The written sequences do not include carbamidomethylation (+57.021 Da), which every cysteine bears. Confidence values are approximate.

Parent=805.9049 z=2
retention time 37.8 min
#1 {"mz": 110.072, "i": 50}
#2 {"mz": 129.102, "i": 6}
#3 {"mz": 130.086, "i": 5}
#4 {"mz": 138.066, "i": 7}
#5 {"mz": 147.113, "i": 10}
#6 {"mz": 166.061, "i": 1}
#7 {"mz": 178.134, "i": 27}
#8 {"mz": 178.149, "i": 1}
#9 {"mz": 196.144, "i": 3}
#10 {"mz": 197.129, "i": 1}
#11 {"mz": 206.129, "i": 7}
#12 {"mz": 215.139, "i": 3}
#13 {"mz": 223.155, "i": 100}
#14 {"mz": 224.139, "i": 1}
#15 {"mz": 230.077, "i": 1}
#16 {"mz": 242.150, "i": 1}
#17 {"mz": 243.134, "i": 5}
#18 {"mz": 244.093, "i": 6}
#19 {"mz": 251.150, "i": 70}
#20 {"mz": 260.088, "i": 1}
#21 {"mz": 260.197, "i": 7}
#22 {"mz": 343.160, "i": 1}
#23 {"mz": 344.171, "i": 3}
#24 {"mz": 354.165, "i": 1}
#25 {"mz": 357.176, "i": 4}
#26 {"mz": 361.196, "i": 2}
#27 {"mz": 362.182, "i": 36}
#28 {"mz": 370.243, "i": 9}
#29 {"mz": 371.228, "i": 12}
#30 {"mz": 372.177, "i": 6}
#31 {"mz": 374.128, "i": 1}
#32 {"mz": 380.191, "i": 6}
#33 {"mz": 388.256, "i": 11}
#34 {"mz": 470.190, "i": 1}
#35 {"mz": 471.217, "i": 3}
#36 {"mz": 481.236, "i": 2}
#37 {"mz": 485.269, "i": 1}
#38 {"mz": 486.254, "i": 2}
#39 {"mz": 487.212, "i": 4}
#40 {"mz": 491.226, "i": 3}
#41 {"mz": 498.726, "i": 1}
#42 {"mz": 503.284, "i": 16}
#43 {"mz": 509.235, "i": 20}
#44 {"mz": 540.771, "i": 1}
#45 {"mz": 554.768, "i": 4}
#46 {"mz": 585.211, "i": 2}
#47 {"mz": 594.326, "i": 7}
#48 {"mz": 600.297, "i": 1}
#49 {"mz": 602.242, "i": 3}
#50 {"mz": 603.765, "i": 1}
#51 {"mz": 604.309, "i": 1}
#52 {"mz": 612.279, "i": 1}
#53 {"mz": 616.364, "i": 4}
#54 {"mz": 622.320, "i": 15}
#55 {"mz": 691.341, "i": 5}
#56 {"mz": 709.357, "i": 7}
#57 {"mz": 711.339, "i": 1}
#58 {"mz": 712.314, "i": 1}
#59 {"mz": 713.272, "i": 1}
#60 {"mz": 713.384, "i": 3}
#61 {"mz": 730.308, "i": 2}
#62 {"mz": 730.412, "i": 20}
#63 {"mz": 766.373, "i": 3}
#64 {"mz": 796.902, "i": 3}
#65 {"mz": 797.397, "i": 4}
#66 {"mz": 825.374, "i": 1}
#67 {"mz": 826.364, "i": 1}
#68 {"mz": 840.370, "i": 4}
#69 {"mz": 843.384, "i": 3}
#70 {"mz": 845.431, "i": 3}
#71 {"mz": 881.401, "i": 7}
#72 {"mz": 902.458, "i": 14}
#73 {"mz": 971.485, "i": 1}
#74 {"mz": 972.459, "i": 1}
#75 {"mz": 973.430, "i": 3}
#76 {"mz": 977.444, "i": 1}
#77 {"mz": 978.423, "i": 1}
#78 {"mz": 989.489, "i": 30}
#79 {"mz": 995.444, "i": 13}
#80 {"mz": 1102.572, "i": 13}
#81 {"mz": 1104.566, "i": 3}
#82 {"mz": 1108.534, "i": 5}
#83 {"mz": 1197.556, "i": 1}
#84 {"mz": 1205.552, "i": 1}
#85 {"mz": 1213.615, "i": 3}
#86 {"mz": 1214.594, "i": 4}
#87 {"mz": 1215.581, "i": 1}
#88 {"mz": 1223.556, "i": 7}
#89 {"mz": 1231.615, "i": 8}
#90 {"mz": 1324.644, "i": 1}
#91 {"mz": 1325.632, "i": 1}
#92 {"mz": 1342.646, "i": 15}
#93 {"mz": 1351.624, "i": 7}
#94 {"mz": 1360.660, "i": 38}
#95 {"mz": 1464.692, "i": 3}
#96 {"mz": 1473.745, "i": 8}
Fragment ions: y1+ +K = 147.113; y2+ +I = 260.197; y3+ +Q = 388.256; y4+ +D = 503.284; y5+ +I = 616.364; y6+ +N = 730.412; y7+ +D = 845.431; y8+ +G = 902.458; y9+ +S = 989.489; y10+ +L = 1102.572; y11+ +E = 1231.615; y12+ +Q[Deamidated] = 1360.660; y13+ +I = 1473.745; b2+ +HI = 251.150; b3+ +Q[Deamidated] = 380.191; b4+ +E = 509.235; b5+ +L = 622.320; b6+ +S = 709.357; b7+ +G = 766.373; b8+ +D = 881.401; b9+ +N = 995.444; b10+ +I = 1108.534; b10++ = 554.768; b11+ +D = 1223.556; b11++ = 612.279; b12+ +Q = 1351.624; b13+ +I = 1464.692; y1-H2O+ = 129.102; y1-NH3+ = 130.086; y3-H2O+ = 370.243; y3-NH3+ = 371.228; y4-H2O+ = 485.269; y4-NH3+ = 486.254; y6-NH3+ = 713.384; y9-H2O+ = 971.485; y9-NH3+ = 972.459; y11-H2O+ = 1213.615; y11-NH3+ = 1214.594; y12-H2O+ = 1342.646; b3-H2O+ = 362.182; b4-H2O+ = 491.226; b5-H2O+ = 604.309; b6-H2O+ = 691.341; b9-NH3+ = 978.423; b11-H2O+ = 1205.552; b11-NH3++ = 603.765; a2+ = 223.155; a5+ = 594.326; p-H2O++ = 796.902; p-NH3++ = 797.397; internal IQ[Deamidated]-CO = 215.139; internal DN = 230.077; internal QI = 242.150; internal IQ[Deamidated] = 243.134; internal DQ = 244.093; internal SGD = 260.088; internal DNI = 343.160; internal IQ[Deamidated]E-H2O = 354.165; internal IDQ = 357.176; internal IQ[Deamidated]E = 372.177; internal SGDN = 374.128; internal NIDQ = 471.217; H immonium = 110.072
Sequences that fit:
1. HIQ[Deamidated]ELSGDNIDQIK 0.99
Mods: deamidation on Q3
Matched intensity: 87%
Bond coverage: 13 of 13
Precursor neutral mass: 1609.795 Da
Order taken from the database: none

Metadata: Organism of origin: Homo sapiens. The sample was digested using trypsin. Fragmentation mode: HCD.